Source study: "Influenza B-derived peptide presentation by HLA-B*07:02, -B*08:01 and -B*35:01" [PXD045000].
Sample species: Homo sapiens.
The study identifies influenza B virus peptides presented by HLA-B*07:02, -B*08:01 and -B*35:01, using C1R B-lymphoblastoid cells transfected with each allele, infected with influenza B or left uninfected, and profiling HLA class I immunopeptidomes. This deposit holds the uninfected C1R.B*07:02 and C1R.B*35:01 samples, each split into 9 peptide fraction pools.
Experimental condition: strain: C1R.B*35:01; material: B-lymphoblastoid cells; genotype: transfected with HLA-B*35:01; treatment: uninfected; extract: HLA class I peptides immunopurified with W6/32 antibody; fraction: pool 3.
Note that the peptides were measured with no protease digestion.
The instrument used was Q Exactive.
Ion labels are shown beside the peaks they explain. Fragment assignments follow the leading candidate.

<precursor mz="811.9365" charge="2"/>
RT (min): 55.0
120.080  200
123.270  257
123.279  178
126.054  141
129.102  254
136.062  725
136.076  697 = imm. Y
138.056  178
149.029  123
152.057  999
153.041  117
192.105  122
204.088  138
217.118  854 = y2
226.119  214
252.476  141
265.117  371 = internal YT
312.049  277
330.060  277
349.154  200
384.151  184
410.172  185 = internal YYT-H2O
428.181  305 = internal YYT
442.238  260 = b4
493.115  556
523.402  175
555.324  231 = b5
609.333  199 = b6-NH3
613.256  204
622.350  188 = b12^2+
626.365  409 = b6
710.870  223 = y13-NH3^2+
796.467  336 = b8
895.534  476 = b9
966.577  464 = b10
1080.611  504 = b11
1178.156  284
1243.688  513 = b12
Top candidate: ANKQLAGLVANYYTP
Estimated confidence: 0.99
Theoretical neutral mass: 1621.8464 Da
Bond coverage: 9 of 14
Protein match: Alpha-N-acetylglucosaminidase (NAGLU, P54802)
Location: 659-673